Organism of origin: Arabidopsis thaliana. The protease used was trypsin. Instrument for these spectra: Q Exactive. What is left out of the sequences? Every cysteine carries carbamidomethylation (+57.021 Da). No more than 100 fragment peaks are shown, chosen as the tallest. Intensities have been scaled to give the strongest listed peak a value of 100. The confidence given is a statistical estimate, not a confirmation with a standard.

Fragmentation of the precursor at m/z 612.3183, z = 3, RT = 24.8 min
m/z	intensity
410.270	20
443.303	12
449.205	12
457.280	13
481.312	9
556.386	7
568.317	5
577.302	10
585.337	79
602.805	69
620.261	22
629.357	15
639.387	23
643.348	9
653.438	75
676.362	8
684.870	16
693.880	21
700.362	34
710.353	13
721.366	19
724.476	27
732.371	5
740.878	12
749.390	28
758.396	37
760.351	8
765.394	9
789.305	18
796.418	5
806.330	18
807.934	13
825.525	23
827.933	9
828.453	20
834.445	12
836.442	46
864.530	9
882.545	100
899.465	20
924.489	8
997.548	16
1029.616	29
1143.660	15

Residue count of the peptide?
17 residues long.

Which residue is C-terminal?
Lysine [K].

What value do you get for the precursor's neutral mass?
First m/z − 1.00728, then × 3: 1833.933 Da.

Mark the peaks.
443.303,y4
449.205,b4
556.386,y5
629.357,y12^2+
653.438,y6
684.870,y13-18^2+
693.880,y13^2+
724.476,y7
749.390,y14-18^2+
758.396,y14^2+
789.305,b7-17
806.330,b7
807.934,y15^2+
825.525,y8
827.933,y16-17^2+
836.442,y16^2+
864.530,y9-18
882.545,y9
1029.616,y10
1143.660,y11

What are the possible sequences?
YGVEENNFGTAPLKAPK 0.99

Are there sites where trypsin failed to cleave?
1, C-terminal to K14.

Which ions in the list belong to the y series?
y4, y5, y6, y7, y8, y9, y10, y11, y12, y13, y14, y15 and y16.

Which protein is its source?
Protein transport protein SEC31 homolog B (SEC31B, Q8L611), residues 342 to 358; the same sequence is also encoded elsewhere (other genes: 3).